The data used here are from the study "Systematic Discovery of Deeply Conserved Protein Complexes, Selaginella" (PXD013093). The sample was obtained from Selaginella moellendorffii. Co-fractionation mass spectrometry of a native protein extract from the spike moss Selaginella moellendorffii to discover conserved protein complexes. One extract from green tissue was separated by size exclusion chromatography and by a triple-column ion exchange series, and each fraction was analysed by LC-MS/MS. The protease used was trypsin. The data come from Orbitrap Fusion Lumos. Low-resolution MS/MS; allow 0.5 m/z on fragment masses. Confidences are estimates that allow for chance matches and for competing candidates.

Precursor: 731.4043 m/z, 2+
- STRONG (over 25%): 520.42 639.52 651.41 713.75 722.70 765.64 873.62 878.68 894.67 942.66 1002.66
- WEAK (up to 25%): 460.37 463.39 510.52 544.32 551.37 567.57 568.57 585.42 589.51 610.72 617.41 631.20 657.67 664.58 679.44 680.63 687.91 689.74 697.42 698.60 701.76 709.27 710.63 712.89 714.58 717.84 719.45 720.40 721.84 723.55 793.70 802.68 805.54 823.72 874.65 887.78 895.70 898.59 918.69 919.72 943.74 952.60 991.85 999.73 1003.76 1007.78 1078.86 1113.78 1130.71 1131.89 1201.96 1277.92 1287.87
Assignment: AIAGAAIATASEFLR (confidence 99%)
Modifications: none; Calculated monoisotopic mass: 1460.7987 Da; Precursor mass error: -3.2 ppm; Explained intensity: 19%; Bonds covered: 8 of 14; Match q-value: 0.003; From protein: Uncharacterized protein (SELMODRAFT_141946, D8QWX3); Location: 130-144; Protein's organism: Selaginella moellendorffii; Neutral mass: 1460.794 Da; Specificity: one end was not made by the enzyme; Stretches of unproven order: A1-I2, A3-A5, T9-A10, E12-L14
Peak annotations: 639.52 (b8) | 894.67 (y8) | 651.41 (y5) | 823.72 (y7) | 568.57 (b7) | 1277.92 (y13) | 1007.78 (y9) | 895.70 (y8 isotope) | 898.59 (b11) | 793.70 (b10-H2O) | 1287.87 (b14) | 1078.86 (y10)